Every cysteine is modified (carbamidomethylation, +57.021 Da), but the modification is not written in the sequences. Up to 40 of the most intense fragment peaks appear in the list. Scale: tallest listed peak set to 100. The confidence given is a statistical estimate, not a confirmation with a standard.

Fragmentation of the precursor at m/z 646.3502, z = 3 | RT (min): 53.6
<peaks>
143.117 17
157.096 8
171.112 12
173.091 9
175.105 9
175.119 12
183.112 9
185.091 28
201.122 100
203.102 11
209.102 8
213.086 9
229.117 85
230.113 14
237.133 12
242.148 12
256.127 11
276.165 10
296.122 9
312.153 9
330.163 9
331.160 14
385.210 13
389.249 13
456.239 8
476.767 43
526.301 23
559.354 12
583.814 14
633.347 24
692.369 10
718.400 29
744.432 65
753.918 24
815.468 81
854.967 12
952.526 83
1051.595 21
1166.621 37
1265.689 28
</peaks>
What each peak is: 175.119 y1 +R; 276.165 y2 +T; 389.249 y3 +I; 559.354 y5 +AV; 744.432 y7 +GQ; 815.468 y8 +A; 952.526 y9 +H; 476.767 y9²⁺; 1051.595 y10 +V; 526.301 y10²⁺; 1166.621 y11 +D; 583.814 y11²⁺; 1265.689 y12 +V; 633.347 y12²⁺; 718.400 y14²⁺ +GI; 753.918 y15²⁺ +A; 854.967 y17²⁺ +TT; 229.117 b2 +VE; 330.163 b3 +T; 312.153 b3-H2O; 201.122 a2; 143.117 int(GI-CO); 171.112 int(GI); 173.091 int(TA); 175.105 int(TT-CO); 185.091 int(TT-H2O); 203.102 int(TT); 209.102 int(HA); 230.113 int(TAG); 237.133 int(VH); 242.148 int(AGI); 331.160 int(TTAG)
Call: VETTAGIVDVHAGQAVITR (confidence 0.99)
Modified residues: none; Monoisotopic mass: 1936.0378 Da; Precursor mass error: -4.7 ppm; Matched intensity: 92%; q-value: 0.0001; Source protein: Cupin (NITMOv2_4099, A0A0K2GHS6); Location: 68-86; Protein's organism: Nitrospira moscoviensis; Observed mass: 1936.029 Da

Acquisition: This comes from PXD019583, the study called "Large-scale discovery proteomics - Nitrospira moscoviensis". Source organism: Nitrospira moscoviensis. Sample conditions: run type: fraction series; strain: M-1; genome: NZ_CP011801.1; material: cells; medium: NOB mineral salts medium with nitrite; setting: membrane bioreactor, steady state; extract: soluble protein fraction, high pH reversed-phase fractionated; fraction: high pH fraction 4. Enzymatic digestion was performed using trypsin. Instrument for these spectra: Q Exactive.